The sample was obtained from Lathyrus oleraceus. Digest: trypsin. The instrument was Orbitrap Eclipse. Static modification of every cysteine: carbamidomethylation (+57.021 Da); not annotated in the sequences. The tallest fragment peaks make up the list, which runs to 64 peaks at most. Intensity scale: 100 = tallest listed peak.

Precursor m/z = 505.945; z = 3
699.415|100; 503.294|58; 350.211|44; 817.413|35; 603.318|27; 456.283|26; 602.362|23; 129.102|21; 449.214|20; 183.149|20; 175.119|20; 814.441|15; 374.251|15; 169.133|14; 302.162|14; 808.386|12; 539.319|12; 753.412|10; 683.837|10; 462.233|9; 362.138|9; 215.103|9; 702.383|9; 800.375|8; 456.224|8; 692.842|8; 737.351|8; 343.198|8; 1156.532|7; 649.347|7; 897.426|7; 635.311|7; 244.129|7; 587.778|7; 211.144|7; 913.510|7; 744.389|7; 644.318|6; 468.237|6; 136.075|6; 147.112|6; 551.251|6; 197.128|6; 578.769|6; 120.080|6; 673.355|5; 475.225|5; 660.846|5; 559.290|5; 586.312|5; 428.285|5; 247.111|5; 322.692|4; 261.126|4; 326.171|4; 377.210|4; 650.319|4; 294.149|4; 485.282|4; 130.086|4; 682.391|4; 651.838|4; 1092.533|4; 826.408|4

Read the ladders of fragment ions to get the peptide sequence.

Precursor m/z 505.945, charge 3+, neutral mass 1514.813 Da.

y-ion ladder, read starting at the C-terminus, from H2O plus a proton (19.018):
y1 175.119: +156.101 = R
y3 374.251: +199.132 = possibly A + K (order not shown)
y4 503.294: +129.043 = E
y5 602.362: +99.068 = V
y6 699.415: +97.053 = P
y7 814.441: +115.026 = D
y8 913.510: +99.069 = V
End of the y ladder to MH+: 602.31 = residues not identified by this step

b ladder (N-terminus first), start = proton (1.007):
b2 244.129: +243.122 = possibly D + K, or R + S (order not shown)
b3 343.198: +99.069 = V
b4 456.283: +113.085 = L/I
b5 603.318: +147.035 = M(+15.99)
b6 702.383: +99.065 = V
b7 817.413: +115.030 = D

Reading, N- to C-terminus: [243.122 Da]VLM[Oxidation]VDPVE[199.132 Da]R (unresolved stretches are given as masses). L stands for leucine or isoleucine, which have the same mass.

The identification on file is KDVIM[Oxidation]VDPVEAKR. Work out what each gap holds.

243.122 Da is KD, whose residues add up to 243.122.
199.132 Da is AK, whose residues add up to 199.132.
The whole peptide comes to 1514.813 Da, against 1514.813 measured.

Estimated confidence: confident, 99%
Matched peaks: 175.119 is y1 +R, 374.251 is y3 +AK, 503.294 is y4 +E, 602.362 is y5 +V, 699.415 is y6 +P, 350.211 is y6^2, 814.441 is y7 +D, 913.510 is y8 +V, 244.129 is b2 +KD, 343.198 is b3 +V, 456.283 is b4 +I, 603.318 is b5 +M[Oxidation], 302.162 is b5^2, 702.383 is b6 +V, 817.413 is b7 +D, 485.282 is y4-H2O, 682.391 is y6-NH3, 326.171 is b3-NH3, 539.319 is b5-CH4SO, 753.412 is b7-CH4SO, 428.285 is a4, 169.133 is internal-PV-CO, 197.128 is internal-PV, 215.103 is internal-DV, 247.111 is internal-M[Oxidation]V, 261.126 is internal-IM[Oxidation], 362.138 is internal-M[Oxidation]VD, 475.225 is internal-DVIM[Oxidation]